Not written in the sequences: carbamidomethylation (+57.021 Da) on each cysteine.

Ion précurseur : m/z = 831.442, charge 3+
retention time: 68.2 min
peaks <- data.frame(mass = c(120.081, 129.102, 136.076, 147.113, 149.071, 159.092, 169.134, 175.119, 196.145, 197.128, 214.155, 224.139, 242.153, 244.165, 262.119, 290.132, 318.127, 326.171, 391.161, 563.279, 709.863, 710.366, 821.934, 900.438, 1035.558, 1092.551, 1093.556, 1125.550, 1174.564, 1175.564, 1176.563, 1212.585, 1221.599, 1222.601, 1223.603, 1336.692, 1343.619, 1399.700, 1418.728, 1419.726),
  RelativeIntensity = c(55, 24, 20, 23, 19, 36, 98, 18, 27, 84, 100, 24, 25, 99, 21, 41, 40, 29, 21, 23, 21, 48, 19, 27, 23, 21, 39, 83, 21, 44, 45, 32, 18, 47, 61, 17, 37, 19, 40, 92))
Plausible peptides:
#1 FNEVNAVVLGISVDPPFSNKAFK (0.45)
#2 FNEVNAVVIGISVDPPFSNKAFK (0.15)
I/L variants: identical fragment masses.
Neutral mass: 2491.304 Da
Ion assignments (best match): {"imm F": 120.081, "y1-H2O": 129.102, "y1": 147.113, "b2": 262.119, "b3": 391.161, "y9": 1035.558, "y12": 1336.692}

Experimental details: The sample: organism: Metallosphaera javensis; material: whole cells; treatment: none (host monoculture). The proteins were cleaved with trypsin. MS/MS on Orbitrap Exploris 480, fragmentation by HCD.